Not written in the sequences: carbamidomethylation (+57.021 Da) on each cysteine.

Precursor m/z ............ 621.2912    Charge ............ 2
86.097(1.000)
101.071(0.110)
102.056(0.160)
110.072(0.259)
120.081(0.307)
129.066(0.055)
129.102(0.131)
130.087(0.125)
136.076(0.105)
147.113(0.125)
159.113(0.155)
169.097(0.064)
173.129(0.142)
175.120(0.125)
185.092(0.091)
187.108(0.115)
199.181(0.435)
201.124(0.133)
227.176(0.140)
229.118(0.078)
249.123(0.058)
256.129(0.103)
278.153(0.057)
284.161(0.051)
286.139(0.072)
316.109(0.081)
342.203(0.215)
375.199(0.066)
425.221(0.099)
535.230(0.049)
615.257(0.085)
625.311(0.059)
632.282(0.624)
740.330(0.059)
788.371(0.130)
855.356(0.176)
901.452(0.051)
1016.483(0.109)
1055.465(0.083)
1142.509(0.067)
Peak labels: 147.113 y1 +K | 278.153 y2 +M | 425.221 y3 +F | 625.311 y5 +AE | 740.330 y6 +D | 855.356 y7 +D | 1055.465 y9 +SI | 1142.509 y10 +S | 187.108 b2 +VS | 129.102 y1-H2O | 130.087 y1-NH3 | 169.097 b2-H2O | 256.129 b3-H2O | 159.113 a2 | 173.129 SI-CO internal | 201.124 SI internal | 229.118 ID internal | 86.097 Imm-L/I | 102.056 Imm-E | 120.081 Imm-F
Candidates:
- VSSIDDAEFMK, near certain, 99%
Precursor error: +2.7 ppm; Share of listed intensity explained: 53%; Bonds covered: 8 of 10; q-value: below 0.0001; Residues whose order the peaks leave open: S3-I4, A7-E8
Probably mixed in: LIDIGVPCNNK (2+, m/z 621.83): 227.176 b2 | 342.203 b3 | 375.199 y3 | 535.230 y4 | 632.282 y5 | 788.371 y7 | 901.452 y8 | 1016.483 y9

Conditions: Peptides were produced with trypsin as the protease. Spectra were acquired by HCD fragmentation.